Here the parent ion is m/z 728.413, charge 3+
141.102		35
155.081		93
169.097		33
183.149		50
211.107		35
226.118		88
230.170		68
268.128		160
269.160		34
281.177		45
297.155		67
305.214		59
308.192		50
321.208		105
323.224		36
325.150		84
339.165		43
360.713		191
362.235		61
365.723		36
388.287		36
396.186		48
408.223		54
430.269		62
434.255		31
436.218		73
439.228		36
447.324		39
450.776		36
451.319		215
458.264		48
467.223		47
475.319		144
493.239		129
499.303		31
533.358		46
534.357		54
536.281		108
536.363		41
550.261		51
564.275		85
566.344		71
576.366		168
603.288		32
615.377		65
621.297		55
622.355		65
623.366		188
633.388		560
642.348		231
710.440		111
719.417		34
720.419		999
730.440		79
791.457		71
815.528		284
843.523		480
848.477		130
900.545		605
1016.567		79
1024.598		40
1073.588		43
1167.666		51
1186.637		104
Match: [TMTpro]-GLTGPIGPP[Oxidation]GPAGAPGDK[TMTpro] [good]
Modified residues: a TMTpro tag on the N-terminus, oxidation on P9 and a TMTpro tag on K18 | Formula: C85[13C]14H161N21[15N]4O29 | Monoisotopic mass: 2182.2243 Da | From protein: Collagen alpha-1(I) chain (COL1A1, P02452) | Protein positions: 764-781 | Organism: Homo sapiens
Peaks accounted for: {"internal PA-CO": 141.102, "internal GP": 155.081, "internal PA": 169.097, "internal PP[Oxidation]": 211.107, "internal GPA": 226.118, "internal GPP[Oxidation]": 268.128, "internal PAGA": 297.155, "cleaved tag": 305.214, "internal GPP[Oxidation]G": 325.150, "internal P[Oxidation]GPA": 339.165, "y4^2": 360.713, "b1": 362.235, "internal P[Oxidation]GPAG": 396.186, "internal PP[Oxidation]GPA": 436.218, "a2": 447.324, "y1": 451.319, "internal P[Oxidation]GPAGA": 467.223, "b2": 475.319, "internal PP[Oxidation]GPAG": 493.239, "y2": 566.344, "b3": 576.366, "b4-H2O": 615.377, "y3": 623.366, "b4": 633.388, "y11^2": 642.348, "y4": 720.419, "b5": 730.440, "y5": 791.457, "a6": 815.528, "b6": 843.523, "y6": 848.477, "b7": 900.545, "y8": 1016.567, "y9": 1073.588, "b10": 1167.666, "y10": 1186.637}

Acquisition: The sample is from Homo sapiens. Peptides were generated by digestion with trypsin. Mass spectrometer Orbitrap Exploris 480, fragmentation HCD.